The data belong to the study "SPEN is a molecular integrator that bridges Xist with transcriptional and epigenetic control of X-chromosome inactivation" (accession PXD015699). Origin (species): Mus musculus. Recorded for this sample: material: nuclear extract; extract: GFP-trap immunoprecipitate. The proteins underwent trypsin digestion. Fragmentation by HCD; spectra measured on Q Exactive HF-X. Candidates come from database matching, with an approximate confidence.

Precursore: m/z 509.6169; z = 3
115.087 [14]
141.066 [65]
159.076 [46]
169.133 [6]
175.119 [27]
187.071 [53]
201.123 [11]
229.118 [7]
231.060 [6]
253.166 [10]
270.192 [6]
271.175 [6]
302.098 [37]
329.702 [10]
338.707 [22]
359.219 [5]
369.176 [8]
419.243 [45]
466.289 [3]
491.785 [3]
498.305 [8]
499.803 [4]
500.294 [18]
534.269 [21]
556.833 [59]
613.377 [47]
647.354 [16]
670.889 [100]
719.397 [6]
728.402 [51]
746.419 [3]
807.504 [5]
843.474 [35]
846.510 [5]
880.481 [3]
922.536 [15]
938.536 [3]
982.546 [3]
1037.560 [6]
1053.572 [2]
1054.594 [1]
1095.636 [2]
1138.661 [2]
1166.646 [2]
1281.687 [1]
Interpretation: ADDLLRPVLDMLR, very high
Modifications: none | Chemical formula: C66H115N19O20S | Matched intensity: 76% | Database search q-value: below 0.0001 | Source protein: A-kinase anchoring protein 17A (Akap17a, A0AAA9WW07) | Protein positions: 526-538 | Taxon: Mus musculus | Precursor neutral mass: 1525.829 Da
Labelled peaks: {"159.076": "a(2)", "175.119": "y(1)", "187.071": "b(2)", "201.123": "int(DL-CO)", "229.118": "int(DL)", "231.060": "int(DD)", "270.192": "y(2)-H2O", "271.175": "y(2)-NH3", "302.098": "b(3)", "419.243": "y(3)", "498.305": "int(DLLR)", "500.294": "y(8)^2", "534.269": "y(4)", "556.833": "y(9)^2", "613.377": "y(10)^2", "647.354": "y(5)", "670.889": "y(11)^2", "719.397": "y(12)-H2O^2", "728.402": "y(12)^2", "746.419": "y(6)", "843.474": "y(7)", "880.481": "b(8)", "982.546": "y(8)-NH3", "1095.636": "y(9)-NH3"}